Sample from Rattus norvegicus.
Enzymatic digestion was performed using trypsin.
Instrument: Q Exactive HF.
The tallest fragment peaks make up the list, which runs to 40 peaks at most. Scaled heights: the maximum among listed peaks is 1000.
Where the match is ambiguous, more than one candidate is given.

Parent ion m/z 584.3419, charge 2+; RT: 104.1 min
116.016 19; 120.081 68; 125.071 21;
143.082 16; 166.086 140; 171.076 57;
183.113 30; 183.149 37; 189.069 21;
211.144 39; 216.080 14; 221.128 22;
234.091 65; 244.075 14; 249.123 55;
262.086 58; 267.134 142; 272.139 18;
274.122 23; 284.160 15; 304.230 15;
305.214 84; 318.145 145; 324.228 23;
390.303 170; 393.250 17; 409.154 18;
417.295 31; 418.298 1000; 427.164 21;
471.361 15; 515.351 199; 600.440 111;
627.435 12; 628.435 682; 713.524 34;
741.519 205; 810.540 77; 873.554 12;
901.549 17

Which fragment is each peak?
166.09,y_1+
267.13,y_2+
427.16,y_3+
418.30,b_1+
515.35,b_2+
628.44,b_3+
741.52,b_4+
901.55,b_5+
249.12,y_2-H2O+
409.15,y_3-H2O+
390.30,a_1+
600.44,a_3+
713.52,a_4+
873.55,a_5+
183.15,internal PI-CO
211.14,internal PI
234.09,internal C(cam)T-CO
244.08,internal C(cam)T-H2O
262.09,internal C(cam)T
274.12,internal LC(cam)
324.23,internal PIL
120.08,F immonium
305.21,intact tag

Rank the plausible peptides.
#1 (tmtpro)-IPILC(cam)TF [very high, 99%]

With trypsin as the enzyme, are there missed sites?
No missed cleavages.

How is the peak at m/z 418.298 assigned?
The ion observed at m/z 418.298 is b_1+. It represents the first residue (I), charge 1+.